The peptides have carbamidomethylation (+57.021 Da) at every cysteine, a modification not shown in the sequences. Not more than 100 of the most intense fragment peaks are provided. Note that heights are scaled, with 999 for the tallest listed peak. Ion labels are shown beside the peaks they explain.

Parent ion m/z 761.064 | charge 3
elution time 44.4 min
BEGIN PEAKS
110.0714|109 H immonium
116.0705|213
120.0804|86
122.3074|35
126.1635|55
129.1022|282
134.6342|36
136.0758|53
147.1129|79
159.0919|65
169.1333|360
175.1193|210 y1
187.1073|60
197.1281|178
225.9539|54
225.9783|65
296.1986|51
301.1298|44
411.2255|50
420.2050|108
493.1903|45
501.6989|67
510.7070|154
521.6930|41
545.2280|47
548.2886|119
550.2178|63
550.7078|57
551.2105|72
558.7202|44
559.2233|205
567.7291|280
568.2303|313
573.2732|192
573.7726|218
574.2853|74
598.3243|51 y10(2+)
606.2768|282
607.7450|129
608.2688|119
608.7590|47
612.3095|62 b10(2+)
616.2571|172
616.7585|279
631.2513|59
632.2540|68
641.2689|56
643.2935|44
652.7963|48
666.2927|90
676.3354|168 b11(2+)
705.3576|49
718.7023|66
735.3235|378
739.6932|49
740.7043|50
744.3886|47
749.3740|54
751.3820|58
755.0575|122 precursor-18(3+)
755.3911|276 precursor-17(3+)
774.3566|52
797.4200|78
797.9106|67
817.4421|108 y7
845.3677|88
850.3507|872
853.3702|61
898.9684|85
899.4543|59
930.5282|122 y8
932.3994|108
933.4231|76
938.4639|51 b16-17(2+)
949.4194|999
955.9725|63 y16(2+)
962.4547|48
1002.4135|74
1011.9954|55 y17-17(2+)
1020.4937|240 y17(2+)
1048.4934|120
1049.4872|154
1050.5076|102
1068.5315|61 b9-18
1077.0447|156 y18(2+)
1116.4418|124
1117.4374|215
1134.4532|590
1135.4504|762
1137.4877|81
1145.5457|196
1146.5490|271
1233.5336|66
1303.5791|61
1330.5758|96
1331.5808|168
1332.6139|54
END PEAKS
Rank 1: KLEDSDRLEHQLEEAVTLR (90%)
Mods: none | Calculated mass: 2280.1710 Da | Cleavages seen: 8 of 18
Likely also present: NPEYHGFSSDPVVDEWNMR (3+), giving y3 420.2050, b5 641.2689, y5 735.3235, y6 850.3507, y7 949.4194, y8 1048.4934, b10 1134.4532, y9 1145.5457, b12 1330.5758

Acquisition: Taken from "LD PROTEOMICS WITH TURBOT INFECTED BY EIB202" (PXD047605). Sample origin: Scophthalmus maximus. The sample: material: liver lipid droplets; time: 48 hours post-injection; treatment: PBS injection (control). Digestion of the proteins employed trypsin. MS2 spectra: HCD, acquired on Q Exactive HF.